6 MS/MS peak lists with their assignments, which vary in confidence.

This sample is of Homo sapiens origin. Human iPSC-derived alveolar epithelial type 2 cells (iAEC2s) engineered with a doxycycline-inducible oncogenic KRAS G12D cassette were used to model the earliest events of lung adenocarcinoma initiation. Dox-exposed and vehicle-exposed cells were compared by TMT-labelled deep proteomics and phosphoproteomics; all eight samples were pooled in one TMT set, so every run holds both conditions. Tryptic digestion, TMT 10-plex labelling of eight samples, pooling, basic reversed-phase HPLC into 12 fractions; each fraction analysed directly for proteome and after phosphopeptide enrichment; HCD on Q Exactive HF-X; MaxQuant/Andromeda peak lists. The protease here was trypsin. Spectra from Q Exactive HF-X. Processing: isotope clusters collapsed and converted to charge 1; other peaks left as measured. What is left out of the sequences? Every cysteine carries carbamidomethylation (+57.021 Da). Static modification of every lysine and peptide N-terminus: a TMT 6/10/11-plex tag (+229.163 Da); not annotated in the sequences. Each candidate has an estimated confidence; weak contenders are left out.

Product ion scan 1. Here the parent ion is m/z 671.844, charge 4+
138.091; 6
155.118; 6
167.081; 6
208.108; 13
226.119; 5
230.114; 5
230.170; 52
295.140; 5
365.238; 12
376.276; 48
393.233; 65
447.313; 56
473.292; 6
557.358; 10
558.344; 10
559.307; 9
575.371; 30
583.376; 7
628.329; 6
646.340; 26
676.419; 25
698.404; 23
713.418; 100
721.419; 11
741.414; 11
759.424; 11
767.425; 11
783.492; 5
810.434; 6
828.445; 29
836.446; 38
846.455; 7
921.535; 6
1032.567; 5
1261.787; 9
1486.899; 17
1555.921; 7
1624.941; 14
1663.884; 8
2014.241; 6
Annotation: {"226.119": "internal PQ", "230.114": "internal TQ", "230.170": "cleaved tag", "365.238": "a(1)+", "376.276": "y(1)+", "393.233": "b(1)+", "447.313": "y(2)+", "473.292": "internal KD", "557.358": "y(3)-H2O+", "558.344": "y(3)-NH3+", "559.307": "b(3)-H3PO4+", "575.371": "y(3)+", "583.376": "internal PQK", "646.340": "b(4)-H3PO4+", "676.419": "y(4)+", "698.404": "internal PQKD", "759.424": "b(5)-H3PO4+", "846.455": "b(6)-H3PO4+", "1261.787": "y(7)+", "1486.899": "y(9)+", "1555.921": "y(10)-H3PO4+"}
Shortlist:
1. YPS(+79.97)SISSS(+79.97)PQKDLTQAK: possible
2. YPSS(+79.97)ISSS(+79.97)PQKDLTQAK: unlikely
3. YPSSIS(+79.97)SS(+79.97)PQKDLTQAK: unlikely
4. YPSSISS(+79.97)S(+79.97)PQKDLTQAK: unlikely
The peaks do not settle the modification site.
Protein: Ubiquitin-associated protein 2-like (UBAP2L, Q14157)
Protein positions: 602-618
Organism: Homo sapiens

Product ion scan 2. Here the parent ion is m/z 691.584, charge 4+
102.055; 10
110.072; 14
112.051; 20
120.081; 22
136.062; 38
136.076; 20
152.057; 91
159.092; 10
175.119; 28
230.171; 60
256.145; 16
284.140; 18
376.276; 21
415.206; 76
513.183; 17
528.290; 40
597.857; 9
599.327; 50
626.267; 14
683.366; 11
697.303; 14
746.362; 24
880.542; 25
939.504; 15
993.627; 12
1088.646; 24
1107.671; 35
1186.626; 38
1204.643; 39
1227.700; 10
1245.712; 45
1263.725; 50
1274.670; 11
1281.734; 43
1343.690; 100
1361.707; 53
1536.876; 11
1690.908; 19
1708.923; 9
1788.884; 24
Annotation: {"110.072": "imm. H", "159.092": "imm. W", "175.119": "y(1)+", "230.171": "cleaved tag", "256.145": "internal PW-CO", "284.140": "internal PW", "415.206": "y(4)-H3PO4+", "513.183": "y(4)+", "528.290": "y(5)-H3PO4+", "597.857": "b(7)-H3PO4++", "599.327": "y(6)-H3PO4+", "626.267": "y(5)+", "697.303": "y(6)+", "746.362": "y(7)-H3PO4+", "880.542": "b(4)-H3PO4+", "993.627": "b(5)-H3PO4+", "1107.671": "b(6)-H3PO4+", "1274.670": "b(7)-H2O+", "1281.734": "b(8)-H3PO4+", "1361.707": "b(8)-H2O+", "1708.923": "b(12)-H3PO4+", "1788.884": "b(12)-H2O+"}
Shortlist:
1. HKS(+79.97)SLNSSPWSGLM(+15.99)ALGNS(+79.97)R: possible
2. HKSS(+79.97)LNSSPWSGLM(+15.99)ALGNS(+79.97)R: unlikely
3. HKSSLNS(+79.97)SPWSGLM(+15.99)ALGNS(+79.97)R: unlikely
4. HKSSLNSS(+79.97)PWSGLM(+15.99)ALGNS(+79.97)R: unlikely
The peaks do not settle the modification site.
Protein: Dolichyl-diphosphooligosaccharide--protein glycosyltransferase subunit STT3B (STT3B, Q8TCJ2)
Protein positions: 11-30
Organism: Homo sapiens

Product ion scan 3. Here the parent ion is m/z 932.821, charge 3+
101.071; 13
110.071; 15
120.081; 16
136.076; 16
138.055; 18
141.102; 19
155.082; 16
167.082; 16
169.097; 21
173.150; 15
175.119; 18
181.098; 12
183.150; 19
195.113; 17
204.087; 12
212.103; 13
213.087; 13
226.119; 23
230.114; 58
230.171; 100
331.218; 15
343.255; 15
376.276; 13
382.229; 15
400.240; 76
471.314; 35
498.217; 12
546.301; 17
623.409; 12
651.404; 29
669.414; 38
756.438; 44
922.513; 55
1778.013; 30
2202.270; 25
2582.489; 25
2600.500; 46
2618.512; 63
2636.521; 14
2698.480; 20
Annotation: {"175.119": "y(1)+", "230.171": "cleaved tag", "331.218": "b(1)+", "400.240": "b(2)-H3PO4+", "498.217": "b(2)+", "546.301": "y(6)+", "756.438": "y(8)+", "922.513": "y(10)-H3PO4+", "1778.013": "y(16)-H3PO4+"}
Shortlist:
1. TS(+79.97)PVNLPNKSSIPS(+79.97)PIGGSLGR: probable
Formula: C110[13C]8H202N30[15N]2O41P2
Protein: Transcription factor SOX-6 (SOX6, P35712)
Protein positions: 453-474
Organism: Homo sapiens

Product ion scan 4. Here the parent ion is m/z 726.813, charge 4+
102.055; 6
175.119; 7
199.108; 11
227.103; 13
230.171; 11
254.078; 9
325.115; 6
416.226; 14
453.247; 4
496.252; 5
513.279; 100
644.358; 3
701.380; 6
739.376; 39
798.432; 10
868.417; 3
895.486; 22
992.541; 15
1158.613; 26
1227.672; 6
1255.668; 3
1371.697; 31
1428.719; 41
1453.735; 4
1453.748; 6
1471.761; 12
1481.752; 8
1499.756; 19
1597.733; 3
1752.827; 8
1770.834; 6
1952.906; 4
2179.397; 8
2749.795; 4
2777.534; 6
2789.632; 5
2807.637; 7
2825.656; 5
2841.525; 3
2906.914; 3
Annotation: {"102.055": "imm. E", "175.119": "y(1)+", "199.108": "internal EP-CO", "227.103": "internal EP", "230.171": "cleaved tag", "416.226": "y(4)+", "496.252": "y(5)-NH3+", "513.279": "y(5)+", "644.358": "b(3)+", "701.380": "b(4)+", "739.376": "y(7)+", "798.432": "b(5)+", "868.417": "y(8)+", "895.486": "b(6)+", "992.541": "b(7)+", "1158.613": "b(9)-H3PO4+", "1255.668": "b(10)-H3PO4+"}
Shortlist:
1. REEGPPPPS(+79.97)PDGASS(+79.97)DAEPEPPSGR: possible
2. REEGPPPPS(+79.97)PDGAS(+79.97)SDAEPEPPSGR: possible
The peaks do not settle the modification site.
Protein: Structural maintenance of chromosomes protein 4 (SMC4, Q9NTJ3)
Protein positions: 14-38
Organism: Homo sapiens

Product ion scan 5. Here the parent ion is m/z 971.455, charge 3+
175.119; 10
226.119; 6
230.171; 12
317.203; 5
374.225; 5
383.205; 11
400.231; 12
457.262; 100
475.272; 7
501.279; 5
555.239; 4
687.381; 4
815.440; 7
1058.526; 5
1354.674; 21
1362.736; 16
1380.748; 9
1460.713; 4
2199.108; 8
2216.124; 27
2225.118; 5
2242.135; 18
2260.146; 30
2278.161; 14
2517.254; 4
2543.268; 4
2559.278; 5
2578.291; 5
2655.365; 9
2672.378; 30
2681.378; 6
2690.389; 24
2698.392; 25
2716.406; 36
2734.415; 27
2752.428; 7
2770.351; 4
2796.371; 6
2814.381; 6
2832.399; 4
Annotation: {"175.119": "y(1)+", "226.119": "internal PQ", "230.171": "cleaved tag", "317.203": "b(1)+", "374.225": "b(2)+", "383.205": "y(3)-NH3+", "400.231": "y(3)+", "457.262": "b(3)-H3PO4+", "501.279": "y(4)+", "555.239": "b(3)+", "687.381": "y(6)+", "815.440": "y(7)+", "1058.526": "y(9)+", "1354.674": "y(12)+", "1460.713": "b(12)-H3PO4+", "2260.146": "y(21)-H3PO4+"}
Shortlist:
1. SGT(+79.97)PPRQGSITS(+79.97)PQANEQSVTPQR: possible
2. SGTPPRQGS(+79.97)ITS(+79.97)PQANEQSVTPQR: unlikely
3. SGT(+79.97)PPRQGS(+79.97)ITSPQANEQSVTPQR: unlikely
4. SGTPPRQGSIT(+79.97)S(+79.97)PQANEQSVTPQR: unlikely
The peaks do not settle the modification site.
Protein: Serine/arginine repetitive matrix protein 2 (SRRM2, Q9UQ35)
Protein positions: 846-869
Organism: Homo sapiens

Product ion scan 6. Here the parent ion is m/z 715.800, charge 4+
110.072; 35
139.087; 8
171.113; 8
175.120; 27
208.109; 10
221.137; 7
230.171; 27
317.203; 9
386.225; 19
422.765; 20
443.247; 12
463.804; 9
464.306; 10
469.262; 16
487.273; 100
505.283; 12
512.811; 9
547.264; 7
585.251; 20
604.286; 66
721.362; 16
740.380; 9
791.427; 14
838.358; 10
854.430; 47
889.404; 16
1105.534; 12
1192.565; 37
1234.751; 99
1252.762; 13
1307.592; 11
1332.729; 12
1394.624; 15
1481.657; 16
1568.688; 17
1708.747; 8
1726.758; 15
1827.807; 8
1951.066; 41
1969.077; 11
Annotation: {"110.072": "imm. H", "171.113": "internal IG", "175.120": "y(1)+", "230.171": "cleaved tag", "317.203": "b(1)+", "386.225": "b(2)-H3PO4+", "487.273": "b(3)-H3PO4+", "547.264": "y(4)+", "585.251": "b(3)+", "604.286": "y(5)+", "838.358": "b(6)-H3PO4+", "854.430": "y(7)+", "1105.534": "y(10)+", "1192.565": "y(11)+", "1307.592": "y(12)+", "1394.624": "y(13)+", "1481.657": "y(14)+", "1568.688": "y(15)+", "1708.747": "y(17)-H2O+", "1726.758": "y(17)+", "1827.807": "y(18)+"}
Shortlist:
1. SS(+79.97)TPSS(+79.97)PTGTSSSDSGGHHIGWGER: possible
2. SST(+79.97)PSS(+79.97)PTGTSSSDSGGHHIGWGER: unlikely
3. SS(+79.97)TPS(+79.97)SPTGTSSSDSGGHHIGWGER: unlikely
The peaks do not settle the modification site.
Protein: Phosphorylase b kinase regulatory subunit alpha, liver isoform (PHKA2, P46019)
Protein positions: 1039-1063
Organism: Homo sapiens